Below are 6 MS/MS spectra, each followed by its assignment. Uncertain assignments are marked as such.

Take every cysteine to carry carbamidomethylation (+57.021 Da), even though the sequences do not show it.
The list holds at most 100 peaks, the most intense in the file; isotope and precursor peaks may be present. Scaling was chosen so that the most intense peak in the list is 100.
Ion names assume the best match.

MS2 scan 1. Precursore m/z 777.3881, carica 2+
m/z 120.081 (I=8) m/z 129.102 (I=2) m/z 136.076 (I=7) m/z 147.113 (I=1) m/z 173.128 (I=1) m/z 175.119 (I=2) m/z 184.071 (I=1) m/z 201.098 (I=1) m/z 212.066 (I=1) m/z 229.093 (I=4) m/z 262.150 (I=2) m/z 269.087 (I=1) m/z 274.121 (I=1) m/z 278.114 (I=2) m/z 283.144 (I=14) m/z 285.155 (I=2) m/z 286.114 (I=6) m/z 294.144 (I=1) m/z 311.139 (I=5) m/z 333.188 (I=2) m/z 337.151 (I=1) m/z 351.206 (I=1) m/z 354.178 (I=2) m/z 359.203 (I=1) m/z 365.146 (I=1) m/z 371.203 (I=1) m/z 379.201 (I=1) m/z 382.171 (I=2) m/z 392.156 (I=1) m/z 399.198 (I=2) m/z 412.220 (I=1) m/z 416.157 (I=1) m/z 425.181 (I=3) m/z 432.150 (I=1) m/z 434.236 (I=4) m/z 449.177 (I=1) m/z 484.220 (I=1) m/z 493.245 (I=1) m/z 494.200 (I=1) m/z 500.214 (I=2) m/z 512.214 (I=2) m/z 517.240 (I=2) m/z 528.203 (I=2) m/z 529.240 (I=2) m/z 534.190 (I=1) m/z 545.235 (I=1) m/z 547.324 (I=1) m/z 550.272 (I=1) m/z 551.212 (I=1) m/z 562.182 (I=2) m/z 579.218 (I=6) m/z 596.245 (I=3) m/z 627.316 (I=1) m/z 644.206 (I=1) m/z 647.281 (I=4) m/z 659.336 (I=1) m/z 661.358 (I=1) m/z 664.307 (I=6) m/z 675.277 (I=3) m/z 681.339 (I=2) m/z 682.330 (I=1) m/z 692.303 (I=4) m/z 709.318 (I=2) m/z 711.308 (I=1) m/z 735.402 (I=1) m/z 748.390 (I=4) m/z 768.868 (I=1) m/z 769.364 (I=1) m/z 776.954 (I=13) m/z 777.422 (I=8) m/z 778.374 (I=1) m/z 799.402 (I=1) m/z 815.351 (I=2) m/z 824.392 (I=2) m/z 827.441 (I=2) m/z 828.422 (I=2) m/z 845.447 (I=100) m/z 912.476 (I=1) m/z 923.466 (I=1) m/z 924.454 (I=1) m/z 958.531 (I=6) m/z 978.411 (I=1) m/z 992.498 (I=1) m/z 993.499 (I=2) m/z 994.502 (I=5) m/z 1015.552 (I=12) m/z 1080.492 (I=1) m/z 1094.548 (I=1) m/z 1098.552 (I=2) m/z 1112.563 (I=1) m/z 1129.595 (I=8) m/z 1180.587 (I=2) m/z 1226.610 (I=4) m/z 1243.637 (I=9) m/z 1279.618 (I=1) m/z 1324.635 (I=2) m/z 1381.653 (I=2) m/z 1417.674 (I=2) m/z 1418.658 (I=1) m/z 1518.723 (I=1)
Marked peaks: 120.08 -> imm(F) | 136.08 -> imm(Y) | 175.12 -> y1 | 201.10 -> internal-NN-CO | 229.09 -> internal-NN | 262.15 -> y2 | 278.11 -> internal-YN | 283.14 -> a2 | 285.16 -> internal-NGL | 286.11 -> internal-NNG | 311.14 -> b2 | 333.19 -> y3 | 392.16 -> internal-YNN | 399.20 -> internal-NNGL | 412.22 -> internal-LPSN | 425.18 -> b3 | 434.24 -> y4 | 449.18 -> internal-YNNG | 547.32 -> y5 | 579.22 -> b5-NH3 | 596.25 -> b5 | 661.36 -> y6 | 692.30 -> b6-NH3 | 748.39 -> y7 | 768.87 -> precursor-NH3 2+ | 769.36 -> precursor-NH3 2+ 13C | 827.44 -> y8-H2O | 828.42 -> y8-NH3 | 845.45 -> y8 | 958.53 -> y9 | 1015.55 -> y10 | 1112.56 -> y11-NH3 | 1129.60 -> y11 | 1226.61 -> y12-NH3 | 1243.64 -> y12
Putative peptide: FYNNGLPSNLTASR
Probability: 0.99
Elemental formula: C68H104N20O22
Calculated mass: 1552.7634 Da
Error: -1.1 ppm
Bonds covered: 12 of 13
Residues the ladder does not order: F1-Y2

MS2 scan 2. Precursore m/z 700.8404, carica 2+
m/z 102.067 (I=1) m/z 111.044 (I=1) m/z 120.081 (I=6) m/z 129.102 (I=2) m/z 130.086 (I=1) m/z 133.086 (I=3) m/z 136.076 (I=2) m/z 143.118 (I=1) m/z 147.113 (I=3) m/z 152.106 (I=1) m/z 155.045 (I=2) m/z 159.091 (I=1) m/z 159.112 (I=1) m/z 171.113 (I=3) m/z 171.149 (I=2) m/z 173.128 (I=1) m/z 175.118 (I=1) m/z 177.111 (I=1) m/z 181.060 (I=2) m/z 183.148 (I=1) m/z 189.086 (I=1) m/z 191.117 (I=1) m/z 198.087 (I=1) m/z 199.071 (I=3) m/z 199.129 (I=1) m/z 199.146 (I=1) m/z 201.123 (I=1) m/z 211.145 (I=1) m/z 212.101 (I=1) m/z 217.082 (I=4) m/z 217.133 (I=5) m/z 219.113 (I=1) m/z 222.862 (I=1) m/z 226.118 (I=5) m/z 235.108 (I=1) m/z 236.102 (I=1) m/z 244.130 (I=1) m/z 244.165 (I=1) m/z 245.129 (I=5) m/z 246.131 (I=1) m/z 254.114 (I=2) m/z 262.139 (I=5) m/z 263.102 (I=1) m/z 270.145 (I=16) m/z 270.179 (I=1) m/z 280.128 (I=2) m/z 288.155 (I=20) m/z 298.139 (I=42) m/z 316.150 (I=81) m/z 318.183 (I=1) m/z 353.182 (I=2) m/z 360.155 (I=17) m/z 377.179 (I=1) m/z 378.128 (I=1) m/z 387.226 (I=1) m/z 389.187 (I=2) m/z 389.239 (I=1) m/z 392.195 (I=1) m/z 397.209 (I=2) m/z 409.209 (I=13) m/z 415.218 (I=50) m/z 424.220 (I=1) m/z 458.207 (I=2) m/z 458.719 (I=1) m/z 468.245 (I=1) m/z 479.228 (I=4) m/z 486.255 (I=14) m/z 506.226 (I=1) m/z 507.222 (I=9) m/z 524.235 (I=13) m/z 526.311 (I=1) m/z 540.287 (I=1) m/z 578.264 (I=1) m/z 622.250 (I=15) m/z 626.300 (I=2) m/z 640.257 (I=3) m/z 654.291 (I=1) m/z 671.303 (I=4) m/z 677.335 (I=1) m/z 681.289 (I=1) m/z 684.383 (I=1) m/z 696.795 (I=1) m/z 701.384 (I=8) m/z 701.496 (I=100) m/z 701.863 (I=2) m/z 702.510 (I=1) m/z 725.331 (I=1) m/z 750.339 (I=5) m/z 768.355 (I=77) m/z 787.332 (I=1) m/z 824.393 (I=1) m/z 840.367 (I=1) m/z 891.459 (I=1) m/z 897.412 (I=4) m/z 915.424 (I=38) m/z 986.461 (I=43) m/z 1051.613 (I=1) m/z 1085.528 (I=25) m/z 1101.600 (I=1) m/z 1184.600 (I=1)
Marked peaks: 120.08 -> imm(F) | 129.10 -> y1-H2O | 130.09 -> y1-NH3 | 143.12 -> internal-VA-CO | 147.11 -> y1 | 171.11 -> internal-VA | 171.15 -> internal-VV-CO | 189.09 -> a2 | 191.12 -> internal-AF-CO | 199.07 -> b2-H2O | 199.15 -> internal-VV | 217.08 -> b2 | 217.13 -> internal-FP-CO | 219.11 -> internal-AF | 235.11 -> internal-FD-CO | 244.13 -> y2-H2O | 245.13 -> internal-FP | 246.13 -> internal-FP 13C | 262.14 -> y2 | 263.10 -> internal-FD | 270.18 -> internal-VVA | 288.16 -> a3 | 298.14 -> b3-H2O | 316.15 -> b3 | 318.18 -> internal-VAF | 360.16 -> internal-PFD | 378.13 -> internal-DFD | 387.23 -> a4 | 392.20 -> internal-FPF | 397.21 -> b4-H2O | 409.21 -> y3 | 415.22 -> b4 | 468.25 -> b5-H2O | 486.26 -> b5 | 506.23 -> y4-H2O | 507.22 -> internal-FPFD | 524.24 -> y4 | 622.25 -> internal-PFDFD | 671.30 -> y5 | 750.34 -> y6-H2O | 768.36 -> y6 | 897.41 -> y7-H2O | 915.42 -> y7 | 986.46 -> y8 | 1085.53 -> y9 | 1184.60 -> y10
Putative peptide: (fo)-TSVVAFPFDFDK
Probability: 0.80

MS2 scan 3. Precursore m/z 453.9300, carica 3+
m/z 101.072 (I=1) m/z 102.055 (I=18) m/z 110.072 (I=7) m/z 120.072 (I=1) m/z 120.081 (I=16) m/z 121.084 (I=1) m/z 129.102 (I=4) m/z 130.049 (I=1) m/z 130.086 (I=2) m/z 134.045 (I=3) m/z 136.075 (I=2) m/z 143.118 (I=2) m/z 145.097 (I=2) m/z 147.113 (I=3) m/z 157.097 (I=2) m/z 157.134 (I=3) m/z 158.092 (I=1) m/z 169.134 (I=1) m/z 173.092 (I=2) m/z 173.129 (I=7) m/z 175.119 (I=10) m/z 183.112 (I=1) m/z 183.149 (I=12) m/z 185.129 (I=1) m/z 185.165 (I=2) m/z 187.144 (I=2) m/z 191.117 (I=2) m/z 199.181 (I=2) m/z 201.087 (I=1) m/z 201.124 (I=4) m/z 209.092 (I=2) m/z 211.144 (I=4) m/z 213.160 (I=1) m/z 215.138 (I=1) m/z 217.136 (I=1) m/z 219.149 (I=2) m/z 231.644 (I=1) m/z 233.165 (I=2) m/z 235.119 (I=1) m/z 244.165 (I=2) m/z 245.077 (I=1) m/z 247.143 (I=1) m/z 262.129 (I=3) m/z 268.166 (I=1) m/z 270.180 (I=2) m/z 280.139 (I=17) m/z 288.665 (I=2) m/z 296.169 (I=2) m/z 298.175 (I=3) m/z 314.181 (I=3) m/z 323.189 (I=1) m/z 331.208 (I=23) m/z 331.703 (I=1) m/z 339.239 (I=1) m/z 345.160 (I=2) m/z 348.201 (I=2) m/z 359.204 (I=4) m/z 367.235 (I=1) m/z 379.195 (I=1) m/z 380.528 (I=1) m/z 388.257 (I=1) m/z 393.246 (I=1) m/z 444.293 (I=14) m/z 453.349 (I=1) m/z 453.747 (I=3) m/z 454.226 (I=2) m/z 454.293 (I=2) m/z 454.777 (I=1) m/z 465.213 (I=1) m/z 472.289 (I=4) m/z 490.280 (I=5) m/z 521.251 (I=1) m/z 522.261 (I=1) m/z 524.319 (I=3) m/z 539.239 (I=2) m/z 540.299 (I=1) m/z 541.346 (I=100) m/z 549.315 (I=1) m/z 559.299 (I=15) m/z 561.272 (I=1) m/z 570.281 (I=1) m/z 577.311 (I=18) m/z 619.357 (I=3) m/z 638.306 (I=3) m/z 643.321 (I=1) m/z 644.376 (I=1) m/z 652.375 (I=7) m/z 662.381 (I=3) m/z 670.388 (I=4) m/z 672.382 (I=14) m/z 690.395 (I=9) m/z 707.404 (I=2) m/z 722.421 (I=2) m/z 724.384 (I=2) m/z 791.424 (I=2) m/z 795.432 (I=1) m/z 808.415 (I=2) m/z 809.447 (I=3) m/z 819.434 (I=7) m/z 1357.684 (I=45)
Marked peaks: 120.08 -> imm(F) | 121.08 -> imm(F) 13C | 158.09 -> y1-NH3 | 175.12 -> y1 | 314.18 -> b6 2+ | 359.20 -> y3 | 472.29 -> y4 | 619.36 -> y5 | 722.42 -> b7-H2O
Putative peptide: TNKPVSLFISPR picked at isotope +1
Probability: 0.65

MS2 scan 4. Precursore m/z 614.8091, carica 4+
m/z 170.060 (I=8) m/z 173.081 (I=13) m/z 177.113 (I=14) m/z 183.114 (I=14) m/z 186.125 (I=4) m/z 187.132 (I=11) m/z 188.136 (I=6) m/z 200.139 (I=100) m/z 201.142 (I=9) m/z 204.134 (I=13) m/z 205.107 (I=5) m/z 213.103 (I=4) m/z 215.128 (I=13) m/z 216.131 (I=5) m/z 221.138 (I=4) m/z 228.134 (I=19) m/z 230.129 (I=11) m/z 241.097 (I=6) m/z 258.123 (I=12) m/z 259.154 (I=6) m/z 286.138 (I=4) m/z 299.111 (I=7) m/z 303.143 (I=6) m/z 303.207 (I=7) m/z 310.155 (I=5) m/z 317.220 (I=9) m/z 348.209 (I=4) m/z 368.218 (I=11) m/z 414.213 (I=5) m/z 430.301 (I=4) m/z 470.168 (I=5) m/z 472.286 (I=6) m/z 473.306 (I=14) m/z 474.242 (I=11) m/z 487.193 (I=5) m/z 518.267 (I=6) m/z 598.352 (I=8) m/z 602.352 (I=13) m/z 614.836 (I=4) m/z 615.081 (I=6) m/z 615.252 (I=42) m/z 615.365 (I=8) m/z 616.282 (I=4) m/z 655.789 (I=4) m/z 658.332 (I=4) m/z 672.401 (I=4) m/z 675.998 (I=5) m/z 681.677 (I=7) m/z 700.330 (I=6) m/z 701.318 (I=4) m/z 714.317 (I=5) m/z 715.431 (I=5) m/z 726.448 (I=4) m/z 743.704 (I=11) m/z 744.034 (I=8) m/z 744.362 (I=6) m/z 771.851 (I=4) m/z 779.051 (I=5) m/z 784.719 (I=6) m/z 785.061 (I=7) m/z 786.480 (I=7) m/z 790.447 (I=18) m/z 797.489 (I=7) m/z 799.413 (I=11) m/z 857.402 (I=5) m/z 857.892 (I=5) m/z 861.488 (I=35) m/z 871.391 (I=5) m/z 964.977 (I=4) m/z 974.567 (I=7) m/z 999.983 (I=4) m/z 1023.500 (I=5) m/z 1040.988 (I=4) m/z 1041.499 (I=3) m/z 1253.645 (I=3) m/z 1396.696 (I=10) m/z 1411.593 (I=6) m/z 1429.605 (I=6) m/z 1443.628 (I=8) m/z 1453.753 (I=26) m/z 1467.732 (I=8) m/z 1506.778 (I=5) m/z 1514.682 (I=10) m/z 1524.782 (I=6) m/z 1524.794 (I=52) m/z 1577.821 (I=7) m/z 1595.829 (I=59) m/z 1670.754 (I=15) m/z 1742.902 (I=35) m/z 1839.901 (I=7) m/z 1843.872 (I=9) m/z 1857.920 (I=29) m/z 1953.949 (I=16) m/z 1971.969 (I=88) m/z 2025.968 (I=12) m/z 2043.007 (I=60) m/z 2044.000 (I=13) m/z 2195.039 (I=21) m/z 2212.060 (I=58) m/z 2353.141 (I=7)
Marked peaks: no assignments
Putative peptide: no reliable match

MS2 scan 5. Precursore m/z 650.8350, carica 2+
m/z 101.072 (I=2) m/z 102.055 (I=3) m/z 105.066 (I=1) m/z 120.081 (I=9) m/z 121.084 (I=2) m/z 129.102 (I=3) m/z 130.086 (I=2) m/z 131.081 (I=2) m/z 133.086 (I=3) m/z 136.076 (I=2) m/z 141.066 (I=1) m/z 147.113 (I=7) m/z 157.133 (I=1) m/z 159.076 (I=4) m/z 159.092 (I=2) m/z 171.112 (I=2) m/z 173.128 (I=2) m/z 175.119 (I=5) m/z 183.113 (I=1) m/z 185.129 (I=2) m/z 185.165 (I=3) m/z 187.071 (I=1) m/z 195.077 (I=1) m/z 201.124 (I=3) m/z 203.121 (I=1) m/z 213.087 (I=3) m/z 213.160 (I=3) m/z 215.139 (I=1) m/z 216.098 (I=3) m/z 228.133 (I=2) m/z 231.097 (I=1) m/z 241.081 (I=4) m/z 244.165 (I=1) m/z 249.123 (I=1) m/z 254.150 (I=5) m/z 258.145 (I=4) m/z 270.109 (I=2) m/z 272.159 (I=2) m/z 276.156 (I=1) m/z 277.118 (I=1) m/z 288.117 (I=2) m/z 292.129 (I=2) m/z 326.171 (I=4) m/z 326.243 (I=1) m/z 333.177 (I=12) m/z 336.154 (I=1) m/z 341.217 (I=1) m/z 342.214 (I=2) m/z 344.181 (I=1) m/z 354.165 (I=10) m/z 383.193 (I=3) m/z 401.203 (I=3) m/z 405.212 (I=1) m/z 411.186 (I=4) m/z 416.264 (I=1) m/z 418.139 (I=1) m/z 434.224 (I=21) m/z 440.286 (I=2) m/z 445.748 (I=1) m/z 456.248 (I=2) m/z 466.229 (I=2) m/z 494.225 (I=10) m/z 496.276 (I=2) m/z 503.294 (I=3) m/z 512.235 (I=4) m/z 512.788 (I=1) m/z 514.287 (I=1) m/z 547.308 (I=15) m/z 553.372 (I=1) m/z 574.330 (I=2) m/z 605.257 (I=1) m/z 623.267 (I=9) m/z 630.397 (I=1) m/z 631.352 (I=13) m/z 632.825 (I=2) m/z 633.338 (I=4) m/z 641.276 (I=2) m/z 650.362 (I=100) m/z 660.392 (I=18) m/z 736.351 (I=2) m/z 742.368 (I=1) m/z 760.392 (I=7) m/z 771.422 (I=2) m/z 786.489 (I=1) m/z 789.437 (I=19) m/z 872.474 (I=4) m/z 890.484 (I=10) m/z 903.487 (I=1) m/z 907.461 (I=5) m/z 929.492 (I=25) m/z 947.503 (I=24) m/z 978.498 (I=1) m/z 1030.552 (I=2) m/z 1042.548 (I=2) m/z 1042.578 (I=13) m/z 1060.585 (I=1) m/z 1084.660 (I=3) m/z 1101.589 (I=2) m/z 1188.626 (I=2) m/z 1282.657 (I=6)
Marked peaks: 102.06 -> a1 | 129.10 -> y1-H2O | 130.09 -> y1-NH3 | 131.08 -> internal-GT-CO | 141.07 -> internal-GT-H2O | 147.11 -> y1 | 159.08 -> internal-GT | 171.11 -> internal-LG | 187.07 -> internal-GE | 213.09 -> a2 | 215.14 -> internal-LT | 231.10 -> internal-TE | 241.08 -> b2 | 254.15 -> internal-LGT-H2O | 258.15 -> y2-H2O | 270.11 -> internal-GTE-H2O | 272.16 -> internal-LGT | 276.16 -> y2 | 288.12 -> internal-GTE | 326.17 -> a3 | 333.18 -> y3 | 336.15 -> b3-H2O | 344.18 -> internal-TEL | 354.17 -> b3 | 383.19 -> a4 | 401.20 -> internal-LGTE | 411.19 -> b4 | 434.22 -> y4 | 445.75 -> y8 2+ | 494.23 -> b5-H2O | 512.24 -> b5 | 547.31 -> y5 | 623.27 -> b6-H2O | 641.28 -> b6 | 660.39 -> y6 | 736.35 -> b7-H2O | 771.42 -> y7-H2O | 789.44 -> y7 | 872.47 -> y8-H2O | 890.48 -> y8 | 929.49 -> y9-H2O | 947.50 -> y9 | 1042.58 -> y10-H2O | 1060.59 -> y10
Putative peptide: EE(-h2o)LGTELLTGEK
Probability: 0.45
Next best: E(-h2o)ELGTELLTGEK - 0.45

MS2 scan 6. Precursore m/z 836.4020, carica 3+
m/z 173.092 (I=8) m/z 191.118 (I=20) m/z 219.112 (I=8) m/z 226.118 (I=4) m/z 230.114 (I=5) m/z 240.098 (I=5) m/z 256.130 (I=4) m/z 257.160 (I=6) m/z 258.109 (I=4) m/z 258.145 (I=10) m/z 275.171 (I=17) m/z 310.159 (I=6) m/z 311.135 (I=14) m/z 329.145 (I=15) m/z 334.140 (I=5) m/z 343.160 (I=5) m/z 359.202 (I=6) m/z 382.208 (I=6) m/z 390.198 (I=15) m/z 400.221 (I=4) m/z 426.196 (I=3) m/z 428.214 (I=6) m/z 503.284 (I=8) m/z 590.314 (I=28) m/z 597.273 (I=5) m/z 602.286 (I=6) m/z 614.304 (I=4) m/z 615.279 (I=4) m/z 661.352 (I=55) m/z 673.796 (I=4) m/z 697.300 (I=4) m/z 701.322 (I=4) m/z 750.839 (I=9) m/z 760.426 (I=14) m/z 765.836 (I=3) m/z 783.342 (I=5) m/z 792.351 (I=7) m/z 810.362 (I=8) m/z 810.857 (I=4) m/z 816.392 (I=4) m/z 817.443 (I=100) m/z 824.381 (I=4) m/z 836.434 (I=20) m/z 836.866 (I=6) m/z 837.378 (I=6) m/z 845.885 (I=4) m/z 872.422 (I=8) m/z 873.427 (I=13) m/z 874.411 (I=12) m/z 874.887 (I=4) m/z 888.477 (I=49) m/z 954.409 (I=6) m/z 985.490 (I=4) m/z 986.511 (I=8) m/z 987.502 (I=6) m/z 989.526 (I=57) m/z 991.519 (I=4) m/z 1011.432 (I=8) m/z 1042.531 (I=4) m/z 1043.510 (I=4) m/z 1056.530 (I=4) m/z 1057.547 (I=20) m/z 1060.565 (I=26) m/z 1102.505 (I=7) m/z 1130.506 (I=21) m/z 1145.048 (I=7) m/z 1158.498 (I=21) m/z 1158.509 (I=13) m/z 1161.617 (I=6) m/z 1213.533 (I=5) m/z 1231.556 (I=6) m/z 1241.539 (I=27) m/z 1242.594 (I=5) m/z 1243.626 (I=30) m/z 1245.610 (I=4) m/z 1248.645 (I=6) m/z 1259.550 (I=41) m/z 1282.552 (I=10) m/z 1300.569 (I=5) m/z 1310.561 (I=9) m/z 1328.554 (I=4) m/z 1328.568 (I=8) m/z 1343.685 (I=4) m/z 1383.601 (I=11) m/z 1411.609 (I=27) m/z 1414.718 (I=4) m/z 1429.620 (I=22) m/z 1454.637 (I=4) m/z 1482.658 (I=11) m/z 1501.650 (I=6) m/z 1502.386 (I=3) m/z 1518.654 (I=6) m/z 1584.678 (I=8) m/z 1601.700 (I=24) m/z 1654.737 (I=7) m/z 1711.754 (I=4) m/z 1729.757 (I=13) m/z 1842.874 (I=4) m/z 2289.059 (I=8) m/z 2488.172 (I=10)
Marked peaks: 173.09 -> internal-TA | 191.12 -> a2 | 219.11 -> b2 | 230.11 -> internal-TAG | 257.16 -> y2-H2O | 258.15 -> y2-NH3 | 275.17 -> y2 | 334.14 -> b3 | 390.20 -> y3 | 400.22 -> y8-H2O 2+ | 503.28 -> y4 | 590.31 -> y5 | 661.35 -> y6 | 673.80 -> b10 2+ | 750.84 -> b12-H2O 2+ | 760.43 -> y7 | 810.36 -> b13 2+ | 810.86 -> b13 2+ 13C | 817.44 -> y8 | 845.89 -> b14 2+ | 888.48 -> y9 | 954.41 -> b6 | 989.53 -> y10 | 1011.43 -> b7 | 1060.57 -> y11 | 1130.51 -> a8 | 1145.05 -> y20 2+ | 1158.51 -> b8 | 1161.62 -> y12 | 1231.56 -> a9 | 1241.54 -> b9-H2O | 1248.65 -> y13 | 1259.55 -> b9 | 1328.57 -> b10-H2O | 1429.62 -> b11-H2O | 1501.65 -> b12-NH3 | 1518.65 -> b12 | 1601.70 -> b13-H2O | 1729.76 -> b15-H2O | 2289.06 -> y20
Putative peptide: AFDEK(bio)HGFTSTATAGVASLDQK
Probability: 0.90
Elemental formula: C109H167N29O37S
Calculated mass: 2506.1798 Da
Error: +1.7 ppm
Bonds covered: 17 of 21
Residues the ladder does not order: A1-F2, E4-H6, Q21-K22

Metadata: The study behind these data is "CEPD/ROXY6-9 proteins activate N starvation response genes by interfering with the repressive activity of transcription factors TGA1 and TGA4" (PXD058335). Sample origin: Arabidopsis thaliana. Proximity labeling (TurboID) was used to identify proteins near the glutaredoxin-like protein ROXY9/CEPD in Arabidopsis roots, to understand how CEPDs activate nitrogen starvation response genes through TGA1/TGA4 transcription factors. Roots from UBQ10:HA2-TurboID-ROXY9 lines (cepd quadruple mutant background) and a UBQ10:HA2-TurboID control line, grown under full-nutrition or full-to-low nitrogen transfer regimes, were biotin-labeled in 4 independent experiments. The enzyme used for digestion was trypsin. Acquisition instrument: Q Exactive HF. Multiply charged fragments may be listed at their singly charged m/z, since the data were charge-deconvoluted.